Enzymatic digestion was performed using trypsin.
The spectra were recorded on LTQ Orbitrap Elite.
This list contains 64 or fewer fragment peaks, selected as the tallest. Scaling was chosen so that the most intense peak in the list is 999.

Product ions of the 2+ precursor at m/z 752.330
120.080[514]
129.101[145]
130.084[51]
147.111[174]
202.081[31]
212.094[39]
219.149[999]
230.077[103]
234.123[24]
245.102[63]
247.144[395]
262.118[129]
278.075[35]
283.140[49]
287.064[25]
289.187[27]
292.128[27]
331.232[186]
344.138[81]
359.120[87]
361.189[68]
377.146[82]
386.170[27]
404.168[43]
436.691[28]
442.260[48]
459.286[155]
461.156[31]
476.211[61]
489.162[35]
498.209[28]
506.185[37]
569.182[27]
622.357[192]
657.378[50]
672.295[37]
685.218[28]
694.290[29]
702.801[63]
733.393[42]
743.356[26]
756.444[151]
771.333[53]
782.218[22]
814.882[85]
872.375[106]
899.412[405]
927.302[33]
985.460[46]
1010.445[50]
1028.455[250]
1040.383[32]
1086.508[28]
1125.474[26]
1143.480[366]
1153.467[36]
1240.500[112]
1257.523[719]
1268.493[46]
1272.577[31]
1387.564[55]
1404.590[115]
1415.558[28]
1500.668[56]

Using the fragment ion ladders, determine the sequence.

A neutral mass of 1502.645 Da follows from the precursor at m/z 752.330 with charge 2+.

Reading the y ions from the C-terminus, with water plus a proton (19.018) as the start:
y1 147.111: +128.093 = K
y3 331.232: +184.121 = a gap, perhaps A + L/I
y4 459.286: +128.054 = Q
y5 622.357: +163.071 = Y
y7 899.412: +277.055 = a gap, perhaps C(+45.99) + Q
y8 1028.455: +129.043 = E
y9 1143.480: +115.025 = D
y10 1257.523: +114.043 = N
y11 1404.590: +147.067 = F
MH+ exceeds the last y ion by 99.06, corresponding to V

Series: b; read from: N-terminus; start: a proton (1.007):
b2 247.144: +246.137 = a gap, perhaps F + V
b3 361.189: +114.045 = N
b4 476.211: +115.022 = D

These singly charged ions give only part of the sequence: VFNDE<277.055>YQ<184.121>K.

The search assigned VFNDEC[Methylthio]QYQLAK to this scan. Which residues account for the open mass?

The gap of 277.055 is C[Methylthio]Q, calculated 277.055.
The gap of 184.121 is LA, calculated 184.121.
Whole peptide: calculated 1502.653 Da, measured 1502.645.

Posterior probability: 90%
Peak labels:
- 147.11: y_1
- 331.23: y_3
- 459.29: y_4
- 622.36: y_5
- 899.41: y_7
- 1028.46: y_8
- 1143.48: y_9
- 1257.52: y_10
- 1404.59: y_11
- 702.80: y_11^2
- 247.14: b_2
- 361.19: b_3
- 476.21: b_4
- 129.10: y_1-H2O
- 130.08: y_1-NH3
- 442.26: y_4-NH3
- 733.39: y_6-NH3
- 1010.45: y_8-H2O
- 1125.47: y_9-H2O
- 1240.50: y_10-NH3
- 1387.56: y_11-NH3
- 694.29: y_11-NH3^2
- 1268.49: b_10-H2O
- 219.15: a_2
- 202.08: internal-ND-CO
- 230.08: internal-ND
- 234.12: internal-FN-CO
- 262.12: internal-FN
- 292.13: internal-QY
- 359.12: internal-NDE
- 377.15: internal-FND
- 506.19: internal-FNDE
- 569.18: internal-C[Methylthio]QYQ
- 120.08: immonium F